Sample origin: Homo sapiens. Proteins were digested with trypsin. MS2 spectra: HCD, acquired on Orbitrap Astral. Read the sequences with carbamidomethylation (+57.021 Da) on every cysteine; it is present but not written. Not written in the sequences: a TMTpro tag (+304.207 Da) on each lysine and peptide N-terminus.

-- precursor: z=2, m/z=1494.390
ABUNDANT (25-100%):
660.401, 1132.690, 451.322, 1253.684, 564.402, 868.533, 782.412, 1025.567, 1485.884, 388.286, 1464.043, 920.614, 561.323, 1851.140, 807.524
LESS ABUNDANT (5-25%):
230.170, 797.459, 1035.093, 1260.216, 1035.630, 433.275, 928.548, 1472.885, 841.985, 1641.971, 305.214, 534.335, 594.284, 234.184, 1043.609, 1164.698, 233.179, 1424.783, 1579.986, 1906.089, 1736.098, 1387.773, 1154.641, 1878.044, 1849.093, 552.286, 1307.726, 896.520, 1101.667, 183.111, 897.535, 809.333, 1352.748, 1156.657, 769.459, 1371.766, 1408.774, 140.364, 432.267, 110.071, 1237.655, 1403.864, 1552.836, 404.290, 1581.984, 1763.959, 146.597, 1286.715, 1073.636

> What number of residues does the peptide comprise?
Residues: 19.

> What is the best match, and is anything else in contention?
QQVHVELDVAKPDLTAALK - 99%

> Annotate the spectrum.
y1 = 451.322; y2 = 564.402; y5 = 807.524; y6 = 920.614; y7 = 1035.630; y8 = 1132.690; y16²⁺ = 1164.698; b1 = 433.275; b2 = 561.323; b3 = 660.401; b4 = 797.459; b5 = 896.520; b6 = 1025.567; b8 = 1253.684; b9 = 1352.748; b11²⁺ = 928.548; b18-H2O²⁺ = 1260.216; a4 = 769.459; a5 = 868.533; parent-NH3²⁺ = 1485.884; imm. H = 110.071; intact tag = 305.214